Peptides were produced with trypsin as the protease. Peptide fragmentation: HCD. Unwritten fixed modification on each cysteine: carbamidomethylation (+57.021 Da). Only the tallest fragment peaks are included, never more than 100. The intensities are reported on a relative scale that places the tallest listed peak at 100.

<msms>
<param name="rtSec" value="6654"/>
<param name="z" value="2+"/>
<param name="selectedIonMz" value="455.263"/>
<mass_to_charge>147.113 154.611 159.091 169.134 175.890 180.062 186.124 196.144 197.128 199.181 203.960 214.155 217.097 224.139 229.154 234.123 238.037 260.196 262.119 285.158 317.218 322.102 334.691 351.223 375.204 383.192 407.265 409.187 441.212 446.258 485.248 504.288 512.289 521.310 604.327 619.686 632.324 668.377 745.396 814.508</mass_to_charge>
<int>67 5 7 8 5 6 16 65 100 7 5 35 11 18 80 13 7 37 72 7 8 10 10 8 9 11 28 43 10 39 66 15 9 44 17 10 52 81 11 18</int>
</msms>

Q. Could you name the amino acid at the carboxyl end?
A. It is lysine (K).

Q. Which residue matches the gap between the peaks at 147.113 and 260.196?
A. It works out to 113.083, which fits leucine or isoleucine (L/I) (residue mass 113.084).

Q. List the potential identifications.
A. QIFNFLK
Match probability: 99%

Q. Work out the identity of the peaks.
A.
147.113 → y1
214.155 → a2
224.139 → b2-H2O
234.123 → int. FN-CO
260.196 → y2
262.119 → int. FN
334.691 → y5++
375.204 → int. IFN
407.265 → y3
409.187 → int. FNF
446.258 → prec-H2O++
485.248 → b4-H2O
521.310 → y4
632.324 → b5-H2O
668.377 → y5
745.396 → b6-H2O

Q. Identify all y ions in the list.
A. y1, y2, y3, y4 and y5.

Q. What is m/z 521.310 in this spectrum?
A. The identity of the m/z 521.310 peak is y4: the last 4 residues (NFLK), charge 1+.

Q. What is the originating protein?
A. TIGR03546 family protein (B9G79_04550, A0A1Z3N5Z3, Bdellovibrio bacteriovorus), residues 7 to 13 (not unique: other genes encoding it, 1).

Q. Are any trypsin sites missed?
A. Count: 0.